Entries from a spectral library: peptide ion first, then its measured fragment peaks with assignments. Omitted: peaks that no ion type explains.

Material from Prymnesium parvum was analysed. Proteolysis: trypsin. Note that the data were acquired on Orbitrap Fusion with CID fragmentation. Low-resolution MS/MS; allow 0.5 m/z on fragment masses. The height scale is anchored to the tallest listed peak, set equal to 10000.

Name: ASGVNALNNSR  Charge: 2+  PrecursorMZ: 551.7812
287.18 3823 a4
315.17 1768 b4
376.18 2722 y3
429.18 1990 b5
444.34 1260 y8(2+)
483.22 2152 b6-17
490.24 6528 y4
500.26 2240 b6
516.27 1422 y10(2+)
542.76 6841 precursor-18(2+)
603.29 5645 y5
613.30 1279 b7
656.32 1178 y6-18
657.34 2382 y6-17
674.41 3225 y6
788.42 10000 y7
Match confidence: high, 99%